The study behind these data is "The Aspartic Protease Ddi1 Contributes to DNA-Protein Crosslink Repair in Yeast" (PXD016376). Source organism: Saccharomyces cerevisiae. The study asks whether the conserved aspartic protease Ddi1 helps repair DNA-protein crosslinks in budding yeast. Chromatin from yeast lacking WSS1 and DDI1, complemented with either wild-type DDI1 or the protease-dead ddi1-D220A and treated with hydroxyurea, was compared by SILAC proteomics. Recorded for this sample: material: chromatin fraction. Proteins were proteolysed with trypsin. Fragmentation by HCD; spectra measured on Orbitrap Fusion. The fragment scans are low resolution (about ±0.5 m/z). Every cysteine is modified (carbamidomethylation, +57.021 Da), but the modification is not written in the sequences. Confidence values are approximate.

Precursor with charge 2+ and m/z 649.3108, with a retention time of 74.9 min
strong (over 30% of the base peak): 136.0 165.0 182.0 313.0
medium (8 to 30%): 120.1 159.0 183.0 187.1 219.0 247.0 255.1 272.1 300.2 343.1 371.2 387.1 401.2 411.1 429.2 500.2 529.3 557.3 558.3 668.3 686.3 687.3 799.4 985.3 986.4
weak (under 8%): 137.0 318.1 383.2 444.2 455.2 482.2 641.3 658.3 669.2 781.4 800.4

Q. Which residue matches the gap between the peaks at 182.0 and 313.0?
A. The two peaks differ by 131.0; this matches methionine (M), residue mass 131.0.

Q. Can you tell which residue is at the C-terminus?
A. Y = tyrosine.

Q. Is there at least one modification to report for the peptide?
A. Modifications to report: none.

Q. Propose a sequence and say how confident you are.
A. WLTGVELADMY, near certain, 99%

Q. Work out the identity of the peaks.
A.
ion	m/z
y(1)	182.0
y(2)	313.0
b(2)	300.2
b(3)	401.2
b(5)	557.3
b(6)	686.3
b(7)	799.4
b(9)	985.3
y(1)-17	165.0
y(3)-17	411.1
y(4)-17	482.2
b(3)-18	383.2
b(6)-18	668.3
b(7)-18	781.4
a(2)	272.1
a(5)	529.3
a(6)	658.3
parent-17^2	641.3
immonium Y	136.0
b(5) M+1	558.3
b(6) M+1	687.3
b(7) M+1	800.4
b(9) M+1	986.4

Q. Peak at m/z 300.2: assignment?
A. You are looking at b(2) at m/z 300.2, which corresponds to the first 2 residues (WL), charge 1+.

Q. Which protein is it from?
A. Enolase 2 (ENO2, P00925), residues 273 to 283.